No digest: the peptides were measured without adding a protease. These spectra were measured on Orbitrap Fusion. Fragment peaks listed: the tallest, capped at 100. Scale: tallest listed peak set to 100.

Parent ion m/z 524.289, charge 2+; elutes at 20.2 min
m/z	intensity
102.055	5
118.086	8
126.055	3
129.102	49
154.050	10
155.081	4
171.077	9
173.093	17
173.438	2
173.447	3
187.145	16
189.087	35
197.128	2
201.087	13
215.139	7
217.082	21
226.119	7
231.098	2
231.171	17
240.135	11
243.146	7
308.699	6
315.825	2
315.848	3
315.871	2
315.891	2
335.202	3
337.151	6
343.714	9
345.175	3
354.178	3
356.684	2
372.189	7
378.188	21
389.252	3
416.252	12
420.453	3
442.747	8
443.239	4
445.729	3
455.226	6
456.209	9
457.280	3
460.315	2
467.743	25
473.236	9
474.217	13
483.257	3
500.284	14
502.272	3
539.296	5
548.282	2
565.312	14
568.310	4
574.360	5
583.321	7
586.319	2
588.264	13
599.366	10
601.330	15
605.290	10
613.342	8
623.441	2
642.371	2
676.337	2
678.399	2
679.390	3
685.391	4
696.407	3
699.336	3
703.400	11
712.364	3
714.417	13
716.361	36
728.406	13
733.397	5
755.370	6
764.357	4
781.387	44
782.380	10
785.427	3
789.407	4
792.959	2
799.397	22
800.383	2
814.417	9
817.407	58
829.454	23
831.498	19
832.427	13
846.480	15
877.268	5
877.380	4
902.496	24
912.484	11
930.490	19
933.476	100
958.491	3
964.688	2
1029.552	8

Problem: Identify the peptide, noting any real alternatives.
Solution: SEKENKTIV
Reliability: high, 99%

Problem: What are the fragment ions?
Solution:
- 118.09: y(1)
- 231.17: y(2)
- 460.32: y(4)
- 574.36: y(5)
- 703.40: y(6)
- 831.50: y(7)
- 416.25: y(7)²⁺
- 217.08: b(2)
- 345.18: b(3)
- 474.22: b(4)
- 588.26: b(5)
- 716.36: b(6)
- 817.41: b(7)
- 930.49: b(8)
- 685.39: y(6)-H2O
- 456.21: b(4)-H2O
- 699.34: b(6)-NH3
- 799.40: b(7)-H2O
- 800.38: b(7)-NH3
- 912.48: b(8)-H2O
- 189.09: a(2)
- 789.41: a(7)
- 902.50: a(8)
- 354.18: internal KEN-H2O
- 372.19: internal KEN
- 457.28: internal NKTI
- 473.24: internal ENKT
- 500.28: internal KENK
- 102.06: imm E

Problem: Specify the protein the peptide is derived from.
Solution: Probable ATP-dependent RNA helicase DDX5 (DDX5, P17844), residues 338 to 346.

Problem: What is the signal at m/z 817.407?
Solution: You are looking at b(7) at m/z 817.407, which corresponds to the first 7 residues (SEKENKT), charge 1+.

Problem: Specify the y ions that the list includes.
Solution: y1, y2, y4, y5, y6 and y7.